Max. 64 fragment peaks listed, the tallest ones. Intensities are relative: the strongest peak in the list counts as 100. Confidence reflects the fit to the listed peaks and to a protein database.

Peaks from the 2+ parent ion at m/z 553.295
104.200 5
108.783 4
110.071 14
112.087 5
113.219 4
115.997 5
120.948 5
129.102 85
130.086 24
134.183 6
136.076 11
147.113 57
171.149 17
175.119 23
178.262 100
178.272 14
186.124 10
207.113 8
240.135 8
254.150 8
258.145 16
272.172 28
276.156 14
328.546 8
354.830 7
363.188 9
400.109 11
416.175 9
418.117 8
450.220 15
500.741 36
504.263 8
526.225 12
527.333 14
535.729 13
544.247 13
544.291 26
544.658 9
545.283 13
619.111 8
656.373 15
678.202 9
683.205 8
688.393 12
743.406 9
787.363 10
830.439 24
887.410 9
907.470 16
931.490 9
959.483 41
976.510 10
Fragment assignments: 112.09 = imm(R-NH3), 129.10 = y(1)-H2O+, 130.09 = y(1)-NH3+, 147.11 = y(1)+, 258.15 = y(2)-H2O+, 276.16 = y(2)+, 363.19 = y(3)+, 450.22 = y(4)+, 527.33 = b(5)+, 544.29 = precursor-H2O++, 656.37 = b(6)+, 743.41 = b(7)+, 830.44 = b(8)+, 931.49 = a(9)+, 959.48 = b(9)+
Putative peptide: RATVVESSEK - 99%
Modified residues: none | Chemical formula: C45H80N14O18 | Explained intensity: 42% | Bonds covered: 5 of 9 | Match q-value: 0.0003 | Protein match: Tyrosine 3-monooxygenase/tryptophan 5-monooxygenase activation protein gamma (YWHAG, A0A096NJN7) | Location: 143-152 | Observed mass: 1104.575 Da | Order not fixed by the main ion series: R1-V5

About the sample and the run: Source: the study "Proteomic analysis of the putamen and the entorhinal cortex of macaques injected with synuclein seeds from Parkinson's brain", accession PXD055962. Sample conditions: organism: Papio (baboon). For digestion, trypsin was used. MS2 spectra: HCD, acquired on Orbitrap Fusion Lumos.